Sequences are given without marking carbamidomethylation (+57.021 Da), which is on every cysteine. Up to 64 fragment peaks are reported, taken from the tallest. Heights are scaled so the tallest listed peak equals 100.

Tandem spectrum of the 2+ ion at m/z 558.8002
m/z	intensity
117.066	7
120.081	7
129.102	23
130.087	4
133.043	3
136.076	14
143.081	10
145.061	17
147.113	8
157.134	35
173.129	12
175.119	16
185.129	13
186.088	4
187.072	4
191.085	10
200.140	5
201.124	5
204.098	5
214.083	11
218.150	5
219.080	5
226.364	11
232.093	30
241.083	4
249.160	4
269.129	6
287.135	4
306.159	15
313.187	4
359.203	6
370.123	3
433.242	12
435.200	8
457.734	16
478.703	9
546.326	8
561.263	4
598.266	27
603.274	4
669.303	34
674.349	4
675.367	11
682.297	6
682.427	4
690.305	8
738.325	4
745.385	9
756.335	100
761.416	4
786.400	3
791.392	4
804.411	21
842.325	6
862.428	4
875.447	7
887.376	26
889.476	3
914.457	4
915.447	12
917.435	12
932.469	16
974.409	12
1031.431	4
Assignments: {"147.11": "y1 +K", "218.15": "y2 +A", "433.24": "y4 +SQ", "546.33": "y5 +L", "675.37": "y6 +E", "804.41": "y7 +E", "932.47": "y8 +Q", "185.13": "b2 +AL", "313.19": "b3 +Q", "129.10": "y1-H2O", "130.09": "y1-NH3", "200.14": "y2-H2O", "201.12": "y2-NH3", "786.40": "y7-H2O", "914.46": "y8-H2O", "915.45": "y8-NH3", "457.73": "y8-H2O 2+", "157.13": "a2", "287.14": "internal SQA"}
Rank 1: ALQEELSQAK (99%)
Chemical formula: C47H81N13O18
Error: +3.2 ppm
Intensity explained: 29%
Bond coverage: 7 of 9
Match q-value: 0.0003
Species: Homo sapiens
Order taken from the database: A1-L2, S7-Q8

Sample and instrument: The analysed material came from Homo sapiens. Conditions of this sample: strain: MCF7; material: cells; extract: pan-14-3-3 immunoprecipitation. The enzyme used for digestion was trypsin. The fragmentation method was HCD, and the measurements were made on Orbitrap Exploris 480.